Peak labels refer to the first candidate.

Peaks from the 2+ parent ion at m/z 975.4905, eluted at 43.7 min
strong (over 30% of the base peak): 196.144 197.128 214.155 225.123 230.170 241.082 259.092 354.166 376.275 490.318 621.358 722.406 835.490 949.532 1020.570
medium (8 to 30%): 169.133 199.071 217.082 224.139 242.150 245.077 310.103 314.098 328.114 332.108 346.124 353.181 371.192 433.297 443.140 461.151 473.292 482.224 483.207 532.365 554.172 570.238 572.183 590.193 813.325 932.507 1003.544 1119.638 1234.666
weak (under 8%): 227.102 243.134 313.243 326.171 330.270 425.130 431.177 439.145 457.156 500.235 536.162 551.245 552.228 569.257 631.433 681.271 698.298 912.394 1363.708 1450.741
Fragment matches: y1+ at 376.275 | y2+ at 490.318 | y3+ at 621.358 | y4+ at 722.406 | y5+ at 835.490 | y6+ at 949.532 | y7+ at 1020.570 | y8+ at 1119.638 | y9+ at 1234.666 | y10+ at 1363.708 | y11+ at 1450.741 | b2+ at 242.150 | b3+ at 371.192 | b4+ at 500.235 | y2-NH3+ at 473.292 | y6-NH3+ at 932.507 | y7-NH3+ at 1003.544 | b2-H2O+ at 224.139 | b2-NH3+ at 225.123 | b3-H2O+ at 353.181 | b3-NH3+ at 354.166 | b4-H2O+ at 482.224 | b4-NH3+ at 483.207 | b5-H2O+ at 569.257 | b5-NH3+ at 570.238 | b6-H2O+ at 698.298 | b7-H2O+ at 813.325 | b8-H2O+ at 912.394 | a2+ at 214.155 | int ES-H2O at 199.071 | int ES at 217.082 | int EE-H2O at 241.082 | int IE at 243.134 | int ED at 245.077 | int EE at 259.092 | int SED-H2O at 314.098 | int EES-H2O at 328.114 | int SED at 332.108 | int EES at 346.124 | int SEDV at 431.177 | int ESED at 461.151 | tag ion at 230.170
Top hit: QIEESEDVANLTMNK[TMT6plex], high
Error: +2.6 ppm
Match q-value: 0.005
Protein match: Paramyosin (A0A286QYA2)
Stretches of unproven order: Q1-I2

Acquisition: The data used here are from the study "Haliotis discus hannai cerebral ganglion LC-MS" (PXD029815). The sample derives from Haliotis discus hannai. Sample details: run type: fraction series; material: cerebral ganglion; time of day: 00:00 (group D) and 12:00 (group L) mixed in TMT set. Digestion: trypsin. MS instrument: LTQ FT | fragmentation: HCD.